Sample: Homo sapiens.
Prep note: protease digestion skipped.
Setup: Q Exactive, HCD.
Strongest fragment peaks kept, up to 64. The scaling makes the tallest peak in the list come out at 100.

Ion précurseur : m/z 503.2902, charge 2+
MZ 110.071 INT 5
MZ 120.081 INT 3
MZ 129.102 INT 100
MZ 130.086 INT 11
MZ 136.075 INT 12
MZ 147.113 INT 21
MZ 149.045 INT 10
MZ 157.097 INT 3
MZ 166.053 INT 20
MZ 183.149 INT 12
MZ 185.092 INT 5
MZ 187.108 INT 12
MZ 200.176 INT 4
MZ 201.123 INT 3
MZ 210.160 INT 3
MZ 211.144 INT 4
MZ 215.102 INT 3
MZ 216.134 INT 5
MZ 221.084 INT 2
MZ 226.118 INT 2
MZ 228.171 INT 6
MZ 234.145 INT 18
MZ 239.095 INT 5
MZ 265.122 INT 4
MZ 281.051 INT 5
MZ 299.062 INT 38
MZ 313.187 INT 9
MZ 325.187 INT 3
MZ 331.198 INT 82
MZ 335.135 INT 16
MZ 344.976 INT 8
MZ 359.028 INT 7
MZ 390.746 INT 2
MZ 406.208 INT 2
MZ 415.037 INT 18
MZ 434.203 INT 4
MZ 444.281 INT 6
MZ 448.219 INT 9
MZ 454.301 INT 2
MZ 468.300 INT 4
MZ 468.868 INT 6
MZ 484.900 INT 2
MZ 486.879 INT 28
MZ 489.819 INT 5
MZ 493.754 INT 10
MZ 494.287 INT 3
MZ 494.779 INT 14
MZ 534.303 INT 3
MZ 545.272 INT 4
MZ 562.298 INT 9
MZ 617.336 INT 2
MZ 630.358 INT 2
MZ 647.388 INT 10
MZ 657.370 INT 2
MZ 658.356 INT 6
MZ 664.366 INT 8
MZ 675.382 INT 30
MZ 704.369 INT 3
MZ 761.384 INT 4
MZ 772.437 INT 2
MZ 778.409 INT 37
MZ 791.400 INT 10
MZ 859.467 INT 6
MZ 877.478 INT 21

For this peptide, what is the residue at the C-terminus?
Lysine (K)

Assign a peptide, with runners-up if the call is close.
KVNGYIPSK (confidence 0.99)

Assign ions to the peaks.
y(1)-H2O at 129.102; y(1)-NH3 at 130.086; Imm-Y at 136.075; y(1) at 147.113; int(PS-CO) at 157.097; int(PS) at 185.092; a(2) at 200.176; b(2)-H2O at 210.160; b(2)-NH3 at 211.144; y(2)-H2O at 216.134; b(2) at 228.171; y(2) at 234.145; y(3)-H2O at 313.187; b(3)-NH3 at 325.187; y(3) at 331.198; int(NGY) at 335.135; int(VNGY) at 434.203; y(4) at 444.281; int(NGYI) at 448.219; p-H2O^2 at 494.287; p-NH3^2 at 494.779; a(5) at 534.303; b(5)-NH3 at 545.272; b(5) at 562.298; a(6) at 647.388; b(6)-H2O at 657.370; b(6)-NH3 at 658.356; y(6) at 664.366; b(6) at 675.382; y(7)-NH3 at 761.384; b(7) at 772.437; y(7) at 778.409; b(8) at 859.467; y(8) at 877.478